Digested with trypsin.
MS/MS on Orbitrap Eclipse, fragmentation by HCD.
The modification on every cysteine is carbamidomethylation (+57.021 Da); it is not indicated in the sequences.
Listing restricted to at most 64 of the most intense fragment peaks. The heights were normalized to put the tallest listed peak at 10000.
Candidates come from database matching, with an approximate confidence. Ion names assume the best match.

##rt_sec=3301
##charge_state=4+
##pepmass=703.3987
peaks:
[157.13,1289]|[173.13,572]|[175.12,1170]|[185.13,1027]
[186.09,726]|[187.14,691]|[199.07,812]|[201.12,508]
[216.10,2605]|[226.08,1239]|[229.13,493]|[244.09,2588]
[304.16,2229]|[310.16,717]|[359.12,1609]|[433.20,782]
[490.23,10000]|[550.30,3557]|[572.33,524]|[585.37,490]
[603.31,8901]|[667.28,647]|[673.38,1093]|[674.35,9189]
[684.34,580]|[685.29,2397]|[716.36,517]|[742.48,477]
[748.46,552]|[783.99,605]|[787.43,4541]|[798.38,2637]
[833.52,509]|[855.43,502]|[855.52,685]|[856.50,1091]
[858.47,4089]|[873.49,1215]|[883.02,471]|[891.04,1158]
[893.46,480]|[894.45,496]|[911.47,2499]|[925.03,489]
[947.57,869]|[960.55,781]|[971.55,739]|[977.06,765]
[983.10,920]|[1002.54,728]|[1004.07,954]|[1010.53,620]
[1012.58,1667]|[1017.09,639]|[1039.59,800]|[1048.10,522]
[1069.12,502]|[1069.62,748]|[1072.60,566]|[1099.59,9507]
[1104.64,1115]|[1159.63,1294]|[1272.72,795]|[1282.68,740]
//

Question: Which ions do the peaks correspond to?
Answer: internal IA-CO 157.13, internal SI-CO 173.13, y(1)+ 175.12, internal IA 185.13, internal SI 201.12, a(2)+ 216.10, b(2)-H2O+ 226.08, b(2)+ 244.09, y(2)+ 304.16, b(3)+ 359.12, y(3)+ 433.20, y(4)+ 490.23, y(5)+ 603.31, y(6)+ 674.35, y(7)+ 787.43, b(7)+ 855.43, y(23)+++ 856.50, y(8)+ 858.47, y(9)+ 971.55, b(17)++ 977.06, b(18)-NH3++ 1004.07, b(18)++ 1012.58, b(19)++ 1069.12, b(19)++ 13C 1069.62, y(10)+ 1072.60, b(20)++ 1104.64, y(11)+ 1159.63, y(12)+ 1272.72, b(11)+ 1282.68

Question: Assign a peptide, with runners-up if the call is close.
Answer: NEDVQLRLNSIKKLSTIALALGEER
Estimated probability: 99%
Not ruled out: none in contention